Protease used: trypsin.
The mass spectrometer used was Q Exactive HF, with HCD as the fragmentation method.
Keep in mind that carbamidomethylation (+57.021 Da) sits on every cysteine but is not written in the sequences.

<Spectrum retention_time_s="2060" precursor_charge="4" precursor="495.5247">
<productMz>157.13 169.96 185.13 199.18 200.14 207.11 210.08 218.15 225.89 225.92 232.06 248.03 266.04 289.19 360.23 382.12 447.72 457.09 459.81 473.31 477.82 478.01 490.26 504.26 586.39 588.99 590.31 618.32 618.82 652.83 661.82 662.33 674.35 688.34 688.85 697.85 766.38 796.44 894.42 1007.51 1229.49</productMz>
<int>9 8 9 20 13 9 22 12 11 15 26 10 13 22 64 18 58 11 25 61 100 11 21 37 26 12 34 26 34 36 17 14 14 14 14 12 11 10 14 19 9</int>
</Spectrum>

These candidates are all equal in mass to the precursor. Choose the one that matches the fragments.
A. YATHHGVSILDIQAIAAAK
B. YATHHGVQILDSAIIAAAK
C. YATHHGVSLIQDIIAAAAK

B = YATHHGVQILDSAIIAAAK.

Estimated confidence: 99%
What each peak is: 218.15 [y2] | 289.19 [y3] | 360.23 [y4] | 473.31 [y5] | 586.39 [y6] | 766.38 [b7] | 894.42 [b8] | 447.72 [b8^2] | 1007.51 [b9] | 504.26 [b9^2] | 618.32 [b11^2] | 661.82 [b12^2] | 200.14 [y2-18] | 652.83 [b12-18^2] | 688.34 [b13-18^2] | 207.11 [a2] | 157.13 [int AI-28] | 185.13 [int AI] | 618.82 [b11^2 isotope]